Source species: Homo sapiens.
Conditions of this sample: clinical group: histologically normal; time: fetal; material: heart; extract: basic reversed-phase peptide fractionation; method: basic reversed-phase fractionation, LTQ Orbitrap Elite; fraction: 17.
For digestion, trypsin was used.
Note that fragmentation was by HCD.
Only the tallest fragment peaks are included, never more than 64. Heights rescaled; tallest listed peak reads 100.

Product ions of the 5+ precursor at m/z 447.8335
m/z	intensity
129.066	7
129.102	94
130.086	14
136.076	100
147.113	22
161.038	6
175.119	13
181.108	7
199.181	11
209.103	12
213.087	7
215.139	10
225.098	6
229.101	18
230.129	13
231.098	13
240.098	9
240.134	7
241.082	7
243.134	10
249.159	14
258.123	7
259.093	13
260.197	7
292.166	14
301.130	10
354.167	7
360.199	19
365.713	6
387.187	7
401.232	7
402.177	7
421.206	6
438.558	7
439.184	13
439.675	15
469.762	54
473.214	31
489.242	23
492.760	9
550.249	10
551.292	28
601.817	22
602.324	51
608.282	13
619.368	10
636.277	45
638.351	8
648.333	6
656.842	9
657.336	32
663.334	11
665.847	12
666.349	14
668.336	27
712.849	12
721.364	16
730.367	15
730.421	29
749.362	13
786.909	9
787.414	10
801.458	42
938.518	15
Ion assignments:
175.119: y1
360.199: y3
489.242: y4
602.324: y5
730.421: y6
365.713: y6^2+
801.458: y7
401.232: y7^2+
938.518: y8
469.762: y8^2+
551.292: y9^2+
601.817: y10^2+
665.847: y11^2+
730.367: y12^2+
786.909: y13^2+
663.334: b5
656.842: y11-18^2+
657.336: y11-17^2+
721.364: y12-18^2+
249.159: a2
181.108: int HA-28
209.103: int HA
215.139: int EL-28
231.098: int EE-28
241.082: int EE-18
243.134: int EL
259.093: int EE
292.166: int YK
301.130: int YH
387.187: int KEE
402.177: int TYH
421.206: int YKE
473.214: int TYHA
550.249: int YKEE
136.076: Imm-Y
666.349: y11^2+ isotope
787.414: y13^2+ isotope
Rank 1: LYKEELEQTYHAKLENAR - confident, 99%
Molecular formula: C99H155N27O32 | Intensity explained: 63% | From protein: Lamin-B1 (LMNB1, P20700) | Precursor neutral mass: 2234.131 Da